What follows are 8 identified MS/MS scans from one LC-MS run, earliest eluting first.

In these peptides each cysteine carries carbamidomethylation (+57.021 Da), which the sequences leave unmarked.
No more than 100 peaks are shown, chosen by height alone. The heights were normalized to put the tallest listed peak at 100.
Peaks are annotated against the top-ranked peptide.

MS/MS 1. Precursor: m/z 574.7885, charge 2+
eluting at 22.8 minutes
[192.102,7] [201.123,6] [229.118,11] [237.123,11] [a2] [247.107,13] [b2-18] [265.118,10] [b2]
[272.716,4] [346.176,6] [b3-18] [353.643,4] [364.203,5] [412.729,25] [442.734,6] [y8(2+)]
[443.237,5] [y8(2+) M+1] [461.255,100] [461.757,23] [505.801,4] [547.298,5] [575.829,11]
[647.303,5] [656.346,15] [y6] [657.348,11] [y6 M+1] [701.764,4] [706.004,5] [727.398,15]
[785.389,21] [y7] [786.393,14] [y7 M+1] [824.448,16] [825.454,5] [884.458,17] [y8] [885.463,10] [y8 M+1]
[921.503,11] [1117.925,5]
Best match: YTVESGSHIR - very likely, 90%

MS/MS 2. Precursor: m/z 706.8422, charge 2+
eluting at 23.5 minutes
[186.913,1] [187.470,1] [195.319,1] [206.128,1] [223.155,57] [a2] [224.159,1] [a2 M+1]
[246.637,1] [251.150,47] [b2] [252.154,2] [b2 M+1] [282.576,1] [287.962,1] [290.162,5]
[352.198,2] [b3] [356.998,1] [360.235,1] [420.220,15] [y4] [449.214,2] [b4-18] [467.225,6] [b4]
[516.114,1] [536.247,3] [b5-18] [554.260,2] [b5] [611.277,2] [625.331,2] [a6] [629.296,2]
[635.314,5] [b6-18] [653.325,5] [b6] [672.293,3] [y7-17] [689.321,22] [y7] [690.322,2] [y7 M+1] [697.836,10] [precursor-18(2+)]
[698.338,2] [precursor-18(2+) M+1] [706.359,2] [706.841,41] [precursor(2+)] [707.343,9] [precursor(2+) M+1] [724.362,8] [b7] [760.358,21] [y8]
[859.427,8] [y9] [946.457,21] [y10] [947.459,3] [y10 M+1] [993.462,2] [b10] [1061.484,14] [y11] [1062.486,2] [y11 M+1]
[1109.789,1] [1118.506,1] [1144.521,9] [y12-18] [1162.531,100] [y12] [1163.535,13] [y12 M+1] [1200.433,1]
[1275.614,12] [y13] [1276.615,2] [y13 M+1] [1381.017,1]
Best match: HITDSVAPGDSASR - near certain, 99%

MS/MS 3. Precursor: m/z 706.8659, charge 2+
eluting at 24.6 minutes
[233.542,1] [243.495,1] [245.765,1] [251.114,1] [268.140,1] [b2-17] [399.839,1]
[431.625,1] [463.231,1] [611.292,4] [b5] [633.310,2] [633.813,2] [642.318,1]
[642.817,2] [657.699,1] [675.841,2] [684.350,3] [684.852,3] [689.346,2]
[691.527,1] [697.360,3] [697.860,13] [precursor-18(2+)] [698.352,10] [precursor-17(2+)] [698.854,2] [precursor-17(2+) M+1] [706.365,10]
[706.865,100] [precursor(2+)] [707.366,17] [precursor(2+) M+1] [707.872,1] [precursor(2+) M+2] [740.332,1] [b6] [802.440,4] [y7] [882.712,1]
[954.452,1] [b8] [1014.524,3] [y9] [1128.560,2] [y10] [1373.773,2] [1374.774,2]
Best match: QRNPDETIQVGR - very likely, 90%

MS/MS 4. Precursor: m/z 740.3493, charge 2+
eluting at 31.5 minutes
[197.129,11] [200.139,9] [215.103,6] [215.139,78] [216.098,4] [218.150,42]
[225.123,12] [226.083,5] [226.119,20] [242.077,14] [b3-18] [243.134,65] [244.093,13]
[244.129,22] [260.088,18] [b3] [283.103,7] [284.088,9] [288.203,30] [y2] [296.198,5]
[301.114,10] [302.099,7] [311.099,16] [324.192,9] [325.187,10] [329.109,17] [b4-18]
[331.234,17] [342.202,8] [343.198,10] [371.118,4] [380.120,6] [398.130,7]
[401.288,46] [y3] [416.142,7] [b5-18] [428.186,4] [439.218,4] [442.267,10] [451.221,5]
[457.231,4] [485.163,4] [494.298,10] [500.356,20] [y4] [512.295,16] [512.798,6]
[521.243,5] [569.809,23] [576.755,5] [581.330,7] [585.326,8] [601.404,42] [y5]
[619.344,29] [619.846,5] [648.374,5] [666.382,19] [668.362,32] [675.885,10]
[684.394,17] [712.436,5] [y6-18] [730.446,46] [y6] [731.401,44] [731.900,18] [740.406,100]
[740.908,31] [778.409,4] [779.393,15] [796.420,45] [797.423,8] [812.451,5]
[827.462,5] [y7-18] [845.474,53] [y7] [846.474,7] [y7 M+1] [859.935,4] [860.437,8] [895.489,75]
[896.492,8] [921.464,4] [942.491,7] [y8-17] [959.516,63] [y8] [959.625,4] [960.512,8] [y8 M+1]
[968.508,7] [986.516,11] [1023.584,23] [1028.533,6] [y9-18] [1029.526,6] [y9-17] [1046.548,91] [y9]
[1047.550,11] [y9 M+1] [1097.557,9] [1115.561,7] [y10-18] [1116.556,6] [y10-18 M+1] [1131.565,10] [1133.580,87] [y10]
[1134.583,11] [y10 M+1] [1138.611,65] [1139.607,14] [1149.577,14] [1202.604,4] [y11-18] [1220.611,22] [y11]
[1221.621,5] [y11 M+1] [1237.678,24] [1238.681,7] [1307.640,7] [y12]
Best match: GDSSSSNDETVILR - near certain, 99%

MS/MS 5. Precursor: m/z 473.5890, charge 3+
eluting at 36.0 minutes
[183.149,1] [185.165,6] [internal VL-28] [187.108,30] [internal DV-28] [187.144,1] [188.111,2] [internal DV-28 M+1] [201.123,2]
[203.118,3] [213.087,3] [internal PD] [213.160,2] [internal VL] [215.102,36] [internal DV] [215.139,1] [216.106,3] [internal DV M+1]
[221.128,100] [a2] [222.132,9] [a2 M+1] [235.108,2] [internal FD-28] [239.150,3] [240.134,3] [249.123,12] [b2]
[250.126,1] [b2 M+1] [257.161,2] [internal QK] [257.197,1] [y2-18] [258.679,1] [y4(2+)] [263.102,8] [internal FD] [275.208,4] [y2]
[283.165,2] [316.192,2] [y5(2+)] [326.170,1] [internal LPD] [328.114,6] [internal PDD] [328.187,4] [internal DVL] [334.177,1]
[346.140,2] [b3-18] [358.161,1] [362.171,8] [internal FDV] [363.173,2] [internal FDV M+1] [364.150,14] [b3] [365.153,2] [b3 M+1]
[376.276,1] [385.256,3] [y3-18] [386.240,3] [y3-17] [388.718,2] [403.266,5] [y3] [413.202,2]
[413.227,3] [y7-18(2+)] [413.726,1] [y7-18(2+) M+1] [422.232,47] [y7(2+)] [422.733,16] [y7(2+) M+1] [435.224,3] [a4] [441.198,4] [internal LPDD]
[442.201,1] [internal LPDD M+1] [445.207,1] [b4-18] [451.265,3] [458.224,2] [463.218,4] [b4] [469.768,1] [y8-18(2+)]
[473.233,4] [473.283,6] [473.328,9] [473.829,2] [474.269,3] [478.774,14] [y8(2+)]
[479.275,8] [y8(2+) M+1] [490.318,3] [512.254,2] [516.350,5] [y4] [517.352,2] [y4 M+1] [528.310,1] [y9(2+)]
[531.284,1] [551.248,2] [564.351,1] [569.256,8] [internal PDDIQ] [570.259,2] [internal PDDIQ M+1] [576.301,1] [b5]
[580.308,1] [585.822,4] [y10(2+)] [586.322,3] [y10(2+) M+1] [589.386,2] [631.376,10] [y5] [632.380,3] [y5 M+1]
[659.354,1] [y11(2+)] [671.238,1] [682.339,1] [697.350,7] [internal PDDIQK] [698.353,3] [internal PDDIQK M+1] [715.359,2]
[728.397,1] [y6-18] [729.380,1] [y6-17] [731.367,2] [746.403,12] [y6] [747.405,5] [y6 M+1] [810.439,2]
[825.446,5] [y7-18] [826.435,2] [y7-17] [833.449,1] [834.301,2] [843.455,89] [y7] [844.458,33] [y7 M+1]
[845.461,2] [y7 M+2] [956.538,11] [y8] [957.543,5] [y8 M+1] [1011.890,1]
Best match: TFDVLPDDIQKK - near certain, 99%

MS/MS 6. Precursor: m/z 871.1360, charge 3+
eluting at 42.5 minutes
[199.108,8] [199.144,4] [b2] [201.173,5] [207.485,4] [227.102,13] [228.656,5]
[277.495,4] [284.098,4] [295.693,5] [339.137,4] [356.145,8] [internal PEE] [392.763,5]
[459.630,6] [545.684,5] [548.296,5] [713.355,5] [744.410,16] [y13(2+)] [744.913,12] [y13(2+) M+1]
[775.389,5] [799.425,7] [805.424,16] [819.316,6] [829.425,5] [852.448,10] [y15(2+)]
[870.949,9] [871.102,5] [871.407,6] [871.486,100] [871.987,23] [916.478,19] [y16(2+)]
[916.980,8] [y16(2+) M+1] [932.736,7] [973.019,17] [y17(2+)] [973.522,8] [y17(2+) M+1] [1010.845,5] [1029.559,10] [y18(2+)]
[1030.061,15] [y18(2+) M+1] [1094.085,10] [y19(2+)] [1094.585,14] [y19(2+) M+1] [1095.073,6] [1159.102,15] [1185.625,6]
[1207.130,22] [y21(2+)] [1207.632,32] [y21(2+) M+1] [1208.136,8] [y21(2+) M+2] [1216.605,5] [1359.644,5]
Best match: VVPEELLQTDTRVGLTSEEVIQR - very likely, 90%

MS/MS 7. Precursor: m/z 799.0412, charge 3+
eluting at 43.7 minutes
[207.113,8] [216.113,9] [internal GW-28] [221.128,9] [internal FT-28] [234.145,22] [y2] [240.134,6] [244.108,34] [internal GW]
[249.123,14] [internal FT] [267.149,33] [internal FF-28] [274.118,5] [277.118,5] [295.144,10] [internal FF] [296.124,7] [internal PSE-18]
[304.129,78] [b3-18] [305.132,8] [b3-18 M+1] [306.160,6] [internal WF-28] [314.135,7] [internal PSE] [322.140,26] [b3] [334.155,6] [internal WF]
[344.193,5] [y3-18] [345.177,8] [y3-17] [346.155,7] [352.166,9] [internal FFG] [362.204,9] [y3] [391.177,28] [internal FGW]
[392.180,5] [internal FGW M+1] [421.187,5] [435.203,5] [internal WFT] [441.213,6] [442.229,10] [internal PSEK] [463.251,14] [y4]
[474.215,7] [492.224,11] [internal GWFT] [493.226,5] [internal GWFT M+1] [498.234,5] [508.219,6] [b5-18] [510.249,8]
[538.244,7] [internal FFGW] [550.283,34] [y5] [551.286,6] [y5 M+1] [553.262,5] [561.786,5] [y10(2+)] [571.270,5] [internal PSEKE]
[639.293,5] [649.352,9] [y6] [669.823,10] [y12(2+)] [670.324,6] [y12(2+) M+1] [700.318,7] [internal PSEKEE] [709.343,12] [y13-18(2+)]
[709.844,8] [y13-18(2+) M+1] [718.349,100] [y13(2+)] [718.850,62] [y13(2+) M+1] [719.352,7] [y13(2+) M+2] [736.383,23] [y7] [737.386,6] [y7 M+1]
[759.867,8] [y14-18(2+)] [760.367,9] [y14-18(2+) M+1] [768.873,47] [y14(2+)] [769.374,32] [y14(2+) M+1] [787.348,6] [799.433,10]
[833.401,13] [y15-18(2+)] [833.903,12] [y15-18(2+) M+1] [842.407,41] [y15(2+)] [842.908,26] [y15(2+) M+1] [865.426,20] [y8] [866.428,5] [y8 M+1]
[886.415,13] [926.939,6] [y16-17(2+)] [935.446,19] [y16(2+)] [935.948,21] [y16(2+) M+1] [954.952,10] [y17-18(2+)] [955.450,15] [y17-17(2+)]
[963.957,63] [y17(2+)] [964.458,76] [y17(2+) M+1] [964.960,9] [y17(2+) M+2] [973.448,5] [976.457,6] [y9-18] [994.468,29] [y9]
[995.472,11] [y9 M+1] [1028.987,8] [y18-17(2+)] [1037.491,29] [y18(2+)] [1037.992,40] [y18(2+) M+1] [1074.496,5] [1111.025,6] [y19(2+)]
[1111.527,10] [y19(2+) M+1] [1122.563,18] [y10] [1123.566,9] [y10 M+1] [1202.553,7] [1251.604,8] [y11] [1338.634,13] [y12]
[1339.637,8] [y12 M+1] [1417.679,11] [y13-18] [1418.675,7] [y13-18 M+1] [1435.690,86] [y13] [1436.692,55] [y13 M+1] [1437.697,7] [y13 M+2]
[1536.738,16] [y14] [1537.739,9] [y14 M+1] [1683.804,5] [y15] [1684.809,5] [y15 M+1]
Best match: SSFFGWFTPSEKEESVSTQSK - near certain, 99%

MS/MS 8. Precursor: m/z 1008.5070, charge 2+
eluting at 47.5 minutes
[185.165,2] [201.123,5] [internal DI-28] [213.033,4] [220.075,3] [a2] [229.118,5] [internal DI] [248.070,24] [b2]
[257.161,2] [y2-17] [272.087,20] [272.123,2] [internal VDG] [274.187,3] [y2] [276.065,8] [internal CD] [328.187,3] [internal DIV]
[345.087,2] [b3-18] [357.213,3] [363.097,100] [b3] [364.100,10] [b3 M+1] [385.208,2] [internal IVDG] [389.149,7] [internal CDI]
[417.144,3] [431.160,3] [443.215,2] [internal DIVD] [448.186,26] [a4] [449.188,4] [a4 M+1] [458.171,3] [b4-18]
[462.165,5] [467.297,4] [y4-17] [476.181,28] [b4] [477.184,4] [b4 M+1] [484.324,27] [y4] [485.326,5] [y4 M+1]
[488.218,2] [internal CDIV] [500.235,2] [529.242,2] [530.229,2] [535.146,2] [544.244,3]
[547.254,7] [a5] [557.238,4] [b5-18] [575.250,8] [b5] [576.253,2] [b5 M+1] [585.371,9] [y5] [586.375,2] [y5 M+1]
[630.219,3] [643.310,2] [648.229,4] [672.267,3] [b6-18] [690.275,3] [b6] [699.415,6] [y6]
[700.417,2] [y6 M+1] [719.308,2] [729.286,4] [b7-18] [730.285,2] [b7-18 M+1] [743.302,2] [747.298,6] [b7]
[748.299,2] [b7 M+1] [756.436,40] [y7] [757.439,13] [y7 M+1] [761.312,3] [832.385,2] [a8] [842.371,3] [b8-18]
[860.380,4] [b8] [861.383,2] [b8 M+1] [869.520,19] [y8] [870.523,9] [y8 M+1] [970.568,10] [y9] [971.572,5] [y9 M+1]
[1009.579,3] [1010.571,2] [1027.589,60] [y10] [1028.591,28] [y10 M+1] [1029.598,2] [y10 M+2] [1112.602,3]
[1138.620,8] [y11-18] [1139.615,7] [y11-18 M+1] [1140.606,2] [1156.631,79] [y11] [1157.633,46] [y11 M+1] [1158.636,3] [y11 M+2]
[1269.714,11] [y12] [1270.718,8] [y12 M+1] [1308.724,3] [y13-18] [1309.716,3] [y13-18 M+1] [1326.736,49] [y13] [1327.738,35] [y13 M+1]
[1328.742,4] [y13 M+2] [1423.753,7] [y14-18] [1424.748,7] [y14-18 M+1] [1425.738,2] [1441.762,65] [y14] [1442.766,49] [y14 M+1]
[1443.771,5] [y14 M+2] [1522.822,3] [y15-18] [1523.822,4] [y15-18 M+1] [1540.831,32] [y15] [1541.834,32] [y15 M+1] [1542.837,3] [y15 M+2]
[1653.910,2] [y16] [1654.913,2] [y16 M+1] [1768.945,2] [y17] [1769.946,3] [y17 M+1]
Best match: SCDIVDGIEGTIGNTPLVR - near certain, 99%

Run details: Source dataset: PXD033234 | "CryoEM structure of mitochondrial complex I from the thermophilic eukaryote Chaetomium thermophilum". Sample from Thermochaetoides thermophila. Sample conditions: material: purified mitochondrial complex I. Protease: trypsin. Precursors were fragmented using HCD; instrument: Orbitrap Fusion Lumos.